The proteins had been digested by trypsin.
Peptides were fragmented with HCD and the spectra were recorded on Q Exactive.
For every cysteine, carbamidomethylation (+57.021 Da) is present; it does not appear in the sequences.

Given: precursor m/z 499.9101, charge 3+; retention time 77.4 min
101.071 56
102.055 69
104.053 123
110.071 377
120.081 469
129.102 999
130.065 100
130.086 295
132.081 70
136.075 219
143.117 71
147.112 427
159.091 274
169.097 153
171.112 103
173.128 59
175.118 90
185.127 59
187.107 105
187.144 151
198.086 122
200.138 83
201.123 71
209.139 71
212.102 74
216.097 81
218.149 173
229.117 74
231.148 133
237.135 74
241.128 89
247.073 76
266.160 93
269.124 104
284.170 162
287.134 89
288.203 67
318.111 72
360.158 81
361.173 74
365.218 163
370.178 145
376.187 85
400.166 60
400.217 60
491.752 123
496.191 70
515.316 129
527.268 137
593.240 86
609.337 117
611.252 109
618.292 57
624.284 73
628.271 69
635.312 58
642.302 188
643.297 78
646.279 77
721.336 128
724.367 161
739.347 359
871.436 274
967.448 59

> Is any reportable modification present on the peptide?
Yes, record deamidation on N10.

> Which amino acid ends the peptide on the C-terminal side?
Lysine, i.e. K.

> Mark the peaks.
104.05  M immonium
110.07  H immonium
129.10  y(1)-18
130.09  y(1)-17
143.12  a(2)
147.11  y(1)
159.09  W immonium
171.11  b(2)
198.09  int(GGT-18)
200.14  a(3)
216.10  int(GGT)
266.16  y(2)-18
284.17  y(2)
287.13  int(GGTA)
318.11  int(AMD)
360.16  int(MDL)
370.18  y(6)^2
400.22  b(5)
496.19  int(N[Deamidated]GWH)
527.27  y(4)
593.24  int(PN[Deamidated]GWH)
618.29  a(7)
628.27  b(7)-18
642.30  y(5)
646.28  b(7)
739.35  y(6)
967.45  y(8)

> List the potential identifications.
IGGTAMDLPN[Deamidated]GWHK (very strong, 99%)

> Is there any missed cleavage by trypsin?
It has none.

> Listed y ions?
y1, y2, y4, y5, y6 and y8.